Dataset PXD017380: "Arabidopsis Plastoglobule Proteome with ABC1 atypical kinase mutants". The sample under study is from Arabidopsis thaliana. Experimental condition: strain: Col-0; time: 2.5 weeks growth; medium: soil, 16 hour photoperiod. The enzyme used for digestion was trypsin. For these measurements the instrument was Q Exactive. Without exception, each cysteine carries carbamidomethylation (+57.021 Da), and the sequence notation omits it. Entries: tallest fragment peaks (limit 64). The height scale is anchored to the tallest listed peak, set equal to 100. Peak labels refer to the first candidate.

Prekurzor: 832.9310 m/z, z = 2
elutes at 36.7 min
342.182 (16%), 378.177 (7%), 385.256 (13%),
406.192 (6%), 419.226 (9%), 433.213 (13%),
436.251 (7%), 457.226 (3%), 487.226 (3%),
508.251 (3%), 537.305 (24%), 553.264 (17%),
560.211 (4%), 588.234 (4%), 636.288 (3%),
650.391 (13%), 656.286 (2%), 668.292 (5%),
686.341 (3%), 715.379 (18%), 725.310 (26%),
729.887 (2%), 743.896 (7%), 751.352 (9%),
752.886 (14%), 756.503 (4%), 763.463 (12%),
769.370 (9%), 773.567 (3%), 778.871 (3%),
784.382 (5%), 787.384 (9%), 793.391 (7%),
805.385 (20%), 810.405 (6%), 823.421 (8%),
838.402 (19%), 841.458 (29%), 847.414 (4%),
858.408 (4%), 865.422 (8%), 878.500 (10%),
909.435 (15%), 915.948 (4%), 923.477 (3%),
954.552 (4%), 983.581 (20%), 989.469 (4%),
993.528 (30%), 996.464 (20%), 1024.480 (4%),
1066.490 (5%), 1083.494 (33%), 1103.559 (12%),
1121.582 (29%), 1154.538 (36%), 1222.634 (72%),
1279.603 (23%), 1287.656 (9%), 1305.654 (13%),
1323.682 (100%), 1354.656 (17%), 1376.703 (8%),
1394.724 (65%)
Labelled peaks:
mz,ion
1323.68,y11
1222.63,y10
1394.72,y12
993.53,y8
1121.58,y9
537.31,y4
342.18,b4
752.89,y13-H2O^2+
1305.65,y11-H2O
650.39,y5
763.46,y6
1103.56,y9-H2O
878.50,y7
419.23,y3-NH3
1376.70,y12-H2O
436.25,y3
ID: AAQATTQDDLLTW(kyn)VK (confidence 90%)
Mods: oxidation to kynurenine on W13
Elemental formula: C72H117N19O26
Monoisotopic mass: 1663.8417 Da
Cleavages seen: 10 of 14
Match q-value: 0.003